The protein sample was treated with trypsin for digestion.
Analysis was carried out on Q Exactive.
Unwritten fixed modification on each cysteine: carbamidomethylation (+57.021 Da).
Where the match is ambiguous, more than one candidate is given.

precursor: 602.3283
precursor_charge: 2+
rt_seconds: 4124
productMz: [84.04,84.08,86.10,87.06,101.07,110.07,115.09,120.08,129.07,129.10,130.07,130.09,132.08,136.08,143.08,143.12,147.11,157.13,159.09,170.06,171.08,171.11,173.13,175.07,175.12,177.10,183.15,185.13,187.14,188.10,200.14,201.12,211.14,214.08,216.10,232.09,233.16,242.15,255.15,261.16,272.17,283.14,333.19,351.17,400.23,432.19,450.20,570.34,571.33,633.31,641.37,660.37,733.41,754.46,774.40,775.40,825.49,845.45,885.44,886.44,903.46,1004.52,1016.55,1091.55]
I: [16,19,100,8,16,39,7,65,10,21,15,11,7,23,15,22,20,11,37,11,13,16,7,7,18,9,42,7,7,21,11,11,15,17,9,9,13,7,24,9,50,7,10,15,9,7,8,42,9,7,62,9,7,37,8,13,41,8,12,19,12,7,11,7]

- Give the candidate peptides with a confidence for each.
  SSGFALAGLQPR
Certainty: secure, 99%

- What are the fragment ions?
  84.04: imm Q-NH3, 86.10: imm L/I, 101.07: imm Q, 120.08: imm F, 129.07: internal-AG, 143.12: internal-GL-CO, 157.13: internal-AL-CO, 171.11: internal-GL, 175.07: b2, 175.12: y1, 185.13: internal-AL, 214.08: b3-H2O, 232.09: b3, 242.15: internal-LQ, 255.15: y2-NH3, 272.17: y2, 400.23: y3, 432.19: b5-H2O, 450.20: b5, 570.34: y5, 641.37: y6, 754.46: y7, 825.49: y8

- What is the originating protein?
  Anti-sigma factor antagonist (EHO51_01615, A0A3G8M332, Methylocystis rosea), residues 73 to 84.

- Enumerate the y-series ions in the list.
  y1, y2, y3, y5, y6, y7 and y8.

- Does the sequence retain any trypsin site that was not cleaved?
  The peptide contains none.

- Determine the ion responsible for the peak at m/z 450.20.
  For m/z 450.20, the assignment is b5: the first 5 residues (SSGFA), charge 1+.